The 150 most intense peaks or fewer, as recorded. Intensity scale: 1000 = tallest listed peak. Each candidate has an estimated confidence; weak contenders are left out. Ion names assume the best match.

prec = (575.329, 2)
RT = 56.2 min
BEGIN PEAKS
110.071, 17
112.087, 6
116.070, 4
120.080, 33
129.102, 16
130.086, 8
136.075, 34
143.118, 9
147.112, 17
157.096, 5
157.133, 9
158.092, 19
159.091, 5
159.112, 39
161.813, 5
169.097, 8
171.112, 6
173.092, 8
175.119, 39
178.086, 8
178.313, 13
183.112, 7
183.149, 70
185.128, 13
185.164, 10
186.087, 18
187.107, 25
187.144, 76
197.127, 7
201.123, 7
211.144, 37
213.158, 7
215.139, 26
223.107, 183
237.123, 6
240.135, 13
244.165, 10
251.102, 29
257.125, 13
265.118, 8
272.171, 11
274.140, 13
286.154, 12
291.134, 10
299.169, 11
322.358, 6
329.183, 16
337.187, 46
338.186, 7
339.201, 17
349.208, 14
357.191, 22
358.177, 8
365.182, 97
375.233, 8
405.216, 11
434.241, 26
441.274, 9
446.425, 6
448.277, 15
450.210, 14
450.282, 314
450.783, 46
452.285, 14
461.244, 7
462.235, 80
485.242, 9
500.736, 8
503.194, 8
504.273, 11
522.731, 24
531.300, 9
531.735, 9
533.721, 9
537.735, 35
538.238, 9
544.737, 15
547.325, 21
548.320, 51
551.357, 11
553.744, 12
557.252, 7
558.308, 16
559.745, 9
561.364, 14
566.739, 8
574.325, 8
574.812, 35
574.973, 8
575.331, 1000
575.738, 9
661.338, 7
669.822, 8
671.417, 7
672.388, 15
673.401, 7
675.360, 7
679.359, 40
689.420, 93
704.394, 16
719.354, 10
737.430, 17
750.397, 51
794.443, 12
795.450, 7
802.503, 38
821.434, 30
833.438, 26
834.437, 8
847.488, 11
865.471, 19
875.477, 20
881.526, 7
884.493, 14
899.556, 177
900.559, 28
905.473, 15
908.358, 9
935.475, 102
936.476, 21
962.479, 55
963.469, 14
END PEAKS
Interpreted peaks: y1-H2O (129.102), y1-NH3 (130.086), imm Y (136.075), y1 (147.112), a2 (223.107), b2 (251.102), internal PIQ (339.201), y3 (349.208), y8-H2O^2+ (441.274), y4 (448.277), y8^2+ (450.282), y8^2+ isotope (450.783), internal PIQL (452.285), b4 (461.244), internal PIQLV (551.357), y5 (561.364), p^2+ (575.331), y6-NH3 (672.388), y6 (689.420), y7 (802.503), b8-H2O (884.493), y8 (899.556), y8 isotope (900.559)
Sequence: SYPIQLVTTK
Confidence: very high
Modifications: none | Molecular formula: C53H88N12O16 | Matched intensity: 53% | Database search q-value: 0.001 | Specificity: one end was not made by the enzyme | Order not fixed by the main ion series: S1-Y2

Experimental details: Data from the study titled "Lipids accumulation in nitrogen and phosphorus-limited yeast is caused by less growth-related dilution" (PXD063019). Species in the dataset: Yarrowia lipolytica and Rhodotorula toruloides. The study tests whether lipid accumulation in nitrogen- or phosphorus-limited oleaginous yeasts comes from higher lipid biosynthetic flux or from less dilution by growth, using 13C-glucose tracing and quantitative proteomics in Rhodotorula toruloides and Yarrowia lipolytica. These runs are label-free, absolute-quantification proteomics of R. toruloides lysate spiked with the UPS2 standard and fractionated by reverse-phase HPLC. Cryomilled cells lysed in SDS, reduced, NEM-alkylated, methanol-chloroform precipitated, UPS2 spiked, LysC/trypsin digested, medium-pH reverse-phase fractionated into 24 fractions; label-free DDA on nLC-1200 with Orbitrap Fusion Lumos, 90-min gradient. Sample details: strain: IFO0880; material: cells; method: label-free data-dependent acquisition, Orbitrap Fusion Lumos. Digestion of the proteins employed trypsin. The fragmentation method was HCD.